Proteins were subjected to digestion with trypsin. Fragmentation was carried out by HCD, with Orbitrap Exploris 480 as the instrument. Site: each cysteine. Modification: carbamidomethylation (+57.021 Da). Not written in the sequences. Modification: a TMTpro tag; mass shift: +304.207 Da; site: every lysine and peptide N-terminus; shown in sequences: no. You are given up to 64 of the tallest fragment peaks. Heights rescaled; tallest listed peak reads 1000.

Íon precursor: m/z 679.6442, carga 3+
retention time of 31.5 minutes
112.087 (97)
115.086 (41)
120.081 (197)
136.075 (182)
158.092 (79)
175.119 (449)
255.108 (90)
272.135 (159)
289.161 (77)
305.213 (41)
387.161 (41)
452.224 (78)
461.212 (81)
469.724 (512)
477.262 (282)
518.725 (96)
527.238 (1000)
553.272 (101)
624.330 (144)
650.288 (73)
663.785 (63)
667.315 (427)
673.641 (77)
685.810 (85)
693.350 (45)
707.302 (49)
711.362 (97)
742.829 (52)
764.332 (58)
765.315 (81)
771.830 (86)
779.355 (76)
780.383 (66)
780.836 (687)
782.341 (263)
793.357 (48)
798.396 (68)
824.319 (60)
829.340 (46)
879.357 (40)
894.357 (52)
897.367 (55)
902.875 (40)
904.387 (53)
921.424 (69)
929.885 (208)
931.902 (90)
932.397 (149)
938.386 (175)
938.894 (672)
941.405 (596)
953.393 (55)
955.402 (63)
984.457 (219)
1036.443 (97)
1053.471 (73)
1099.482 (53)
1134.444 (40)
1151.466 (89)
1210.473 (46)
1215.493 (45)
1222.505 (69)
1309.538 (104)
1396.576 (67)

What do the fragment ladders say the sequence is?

A precursor at m/z 679.6442 with charge 3+ means a neutral mass of 2035.911 Da.

y series, C-terminal end first, starting from the mass of water plus a proton (19.018):
y1 175.119: +156.101 = R
y2 289.161: +114.042 = N
y3 452.224: +163.063 = Y
y4 553.272: +101.048 = T
y5 667.315: +114.043 = N
y6 782.341: +115.026 = D
y8 1053.471: +271.130 = a gap that may be D + R (this step gives no order)
Between the last y ion and the whole peptide (MH+): 983.45 = a gap that this step does not resolve

Starting from a proton (1.007), the b series reads from the N-terminus:
b2 477.262: +476.255 = a gap that may be D + G, after taking off the terminal +304.21 (this step gives no order)
b3 624.330: +147.068 = F
b4 711.362: +87.032 = S
b5 798.396: +87.034 = S
b ion 984.457: +186.061 = a gap that may be W, or A + D, or E + G (this step gives no order)
b ion 1099.482: +115.025 = maybe D

Between the cleavages of b 1099.482 and y 782.341, by the precursor mass: 156.10 = R

Sequence with mass gaps: (476.255 Da)FSS(186.061 Da)(115.025 Da)RDNTYNR.

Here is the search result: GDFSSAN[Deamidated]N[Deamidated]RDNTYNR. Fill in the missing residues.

[TMTpro]-GD weighs 476.256, for the gap of 476.255.
AN[Deamidated] weighs 186.064, for the gap of 186.061.
N[Deamidated] weighs 115.027, for the gap of 115.025.
Peptide mass: 2035.916 Da (calculated).

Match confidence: firm
Peak annotations: 175.119: y1, 289.161: y2, 452.224: y3, 553.272: y4, 667.315: y5, 782.341: y6, 469.724: y7²⁺, 1053.471: y8, 527.238: y8²⁺, 663.785: y11²⁺, 707.302: y12²⁺, 780.836: y13²⁺, 477.262: b2, 624.330: b3, 711.362: b4, 798.396: b5, 984.457: b7, 1099.482: b8, 685.810: b10²⁺, 742.829: b11²⁺, 793.357: b12²⁺, 931.902: b14²⁺, 158.092: y1-NH3, 272.135: y2-NH3, 650.288: y5-NH3, 764.332: y6-H2O, 765.315: y6-NH3, 461.212: y7-NH3²⁺, 1036.443: y8-NH3, 518.725: y8-NH3²⁺, 1151.466: y9-NH3, 1222.505: y10-NH3, 1309.538: y11-NH3, 1396.576: y12-NH3, 771.830: y13-H2O²⁺, 829.340: y14-H2O²⁺, 693.350: b4-H2O, 780.383: b5-H2O, 673.641: precursor-H2O³⁺, 387.161: internal N[Deamidated]N[Deamidated]R, 112.087: Imm-R-NH3, 120.081: Imm-F, 136.075: Imm-Y, 305.213: tag ion, 932.397: b14²⁺ 13C